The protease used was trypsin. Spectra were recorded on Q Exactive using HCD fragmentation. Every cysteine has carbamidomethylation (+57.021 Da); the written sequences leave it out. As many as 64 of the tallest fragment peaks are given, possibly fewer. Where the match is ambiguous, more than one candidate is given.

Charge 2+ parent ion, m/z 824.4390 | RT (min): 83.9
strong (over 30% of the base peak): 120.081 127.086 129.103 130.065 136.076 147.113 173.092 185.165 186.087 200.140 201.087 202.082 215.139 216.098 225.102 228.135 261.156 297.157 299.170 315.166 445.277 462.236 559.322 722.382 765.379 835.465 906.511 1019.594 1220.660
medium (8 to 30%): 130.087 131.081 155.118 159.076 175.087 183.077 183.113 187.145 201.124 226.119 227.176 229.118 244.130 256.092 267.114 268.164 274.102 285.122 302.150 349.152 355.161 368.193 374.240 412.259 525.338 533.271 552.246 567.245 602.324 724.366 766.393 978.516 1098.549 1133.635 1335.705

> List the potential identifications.
EAINSNLAIYNAINK
P(correct): 0.99
Alternatives: n/a

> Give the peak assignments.
mz,ion
129.103,y1-18
906.511,y8
201.087,b2
299.170,AIN internal
722.382,y6
261.156,y2
136.076,Y immonium
173.092,a2
559.322,y5
147.113,y1
315.166,INS internal
462.236,AIYN internal
1220.660,y11
445.277,y4
297.157,INS-18 internal
835.465,y7
1019.594,y9
1133.635,y10
602.324,y11-17^2
374.240,y3
183.077,b2-18
349.152,YNA internal
244.130,y2-17
724.366,b7-18
412.259,NLAI internal
130.087,y1-17

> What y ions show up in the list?
y1, y2, y3, y4, y5, y6, y7, y8, y9, y10 and y11.

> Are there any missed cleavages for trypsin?
No.

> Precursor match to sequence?
The m/z should be 824.4387 in theory, so the error is +0.4 ppm.